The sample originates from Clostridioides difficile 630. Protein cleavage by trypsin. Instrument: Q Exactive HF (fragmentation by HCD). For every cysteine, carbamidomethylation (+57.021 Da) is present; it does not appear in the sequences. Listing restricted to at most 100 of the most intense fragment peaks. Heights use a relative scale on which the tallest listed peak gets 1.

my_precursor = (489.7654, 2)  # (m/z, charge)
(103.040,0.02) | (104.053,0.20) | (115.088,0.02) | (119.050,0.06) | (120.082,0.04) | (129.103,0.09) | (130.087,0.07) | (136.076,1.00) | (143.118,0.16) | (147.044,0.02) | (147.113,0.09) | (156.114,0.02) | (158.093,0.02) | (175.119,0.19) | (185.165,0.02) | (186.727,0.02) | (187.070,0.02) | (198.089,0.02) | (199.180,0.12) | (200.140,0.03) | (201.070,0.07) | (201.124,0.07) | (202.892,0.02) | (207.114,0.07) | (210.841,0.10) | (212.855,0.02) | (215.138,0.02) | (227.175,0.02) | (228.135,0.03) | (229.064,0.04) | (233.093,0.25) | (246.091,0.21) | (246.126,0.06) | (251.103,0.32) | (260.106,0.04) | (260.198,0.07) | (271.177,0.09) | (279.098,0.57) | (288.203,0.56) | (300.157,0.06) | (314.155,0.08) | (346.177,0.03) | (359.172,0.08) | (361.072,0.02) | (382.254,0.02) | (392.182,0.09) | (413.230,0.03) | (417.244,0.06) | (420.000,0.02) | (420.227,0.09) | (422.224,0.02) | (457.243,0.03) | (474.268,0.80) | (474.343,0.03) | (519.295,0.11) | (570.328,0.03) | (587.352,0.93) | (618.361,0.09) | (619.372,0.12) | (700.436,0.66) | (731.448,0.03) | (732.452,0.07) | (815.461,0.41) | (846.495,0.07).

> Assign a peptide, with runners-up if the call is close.
YDIIGEIR
Certainty: 99%
Other contenders: none

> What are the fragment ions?
136.076	Y immonium
158.093	y1-NH3
175.119	y1
187.070	internal GE
199.180	internal II-CO
227.175	internal II
251.103	a2
271.177	y2-NH3
279.098	b2
288.203	y2
300.157	internal IGE
392.182	b3
417.244	y3
457.243	y4-NH3
474.268	y4
570.328	y5-NH3
587.352	y5
700.436	y6
815.461	y7
Probably mixed in: MNIVVCLK, charge 2, m/z 488.77; its peaks: y1 147.113, b2 246.091, y2 260.198, b3 359.172, y3 420.227, y4 519.295, y5 618.361, y6 731.448